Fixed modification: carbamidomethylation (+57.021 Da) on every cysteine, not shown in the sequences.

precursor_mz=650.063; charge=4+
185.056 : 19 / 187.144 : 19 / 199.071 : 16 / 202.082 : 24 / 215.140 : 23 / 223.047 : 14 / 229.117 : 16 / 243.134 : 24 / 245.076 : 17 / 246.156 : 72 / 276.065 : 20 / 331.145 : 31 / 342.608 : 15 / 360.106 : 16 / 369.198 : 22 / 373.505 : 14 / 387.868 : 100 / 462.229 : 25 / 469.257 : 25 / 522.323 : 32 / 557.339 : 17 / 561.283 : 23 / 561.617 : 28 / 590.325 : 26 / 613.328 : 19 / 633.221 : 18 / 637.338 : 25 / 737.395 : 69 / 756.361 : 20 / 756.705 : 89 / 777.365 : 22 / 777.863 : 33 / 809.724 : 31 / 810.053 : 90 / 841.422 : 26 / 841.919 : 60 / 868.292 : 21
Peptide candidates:
1. GLCDDELIKVCNENSLFKSEAR: good
Molecular formula: C108H177N31O39S2
Monoisotopic mass: 2596.2261 Da
Intensity explained: 40%
From protein: Clathrin heavy chain (TRIADDRAFT_51044, B3SAN9)
Residues: 926-947
Observed mass: 2596.223 Da
Explained peaks:
246.16	y2
737.40	y6
777.86	y13++ isotope
331.15	b3
809.72	y20+++
561.62	y14+++ isotope
841.42	y14++
590.33	y5
469.26	y8++
462.23	y4
561.28	y14+++
369.20	y6++
777.37	y13++
756.36	y19+++
360.11	internal-DDE

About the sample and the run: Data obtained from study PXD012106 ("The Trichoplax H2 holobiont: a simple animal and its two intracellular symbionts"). Source species: Trichoplax sp. H2. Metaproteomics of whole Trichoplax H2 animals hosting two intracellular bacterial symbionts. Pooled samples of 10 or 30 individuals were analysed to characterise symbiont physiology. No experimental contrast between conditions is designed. Sample details: material: whole animals. Protease: trypsin. Spectra were recorded on Q Exactive using HCD fragmentation.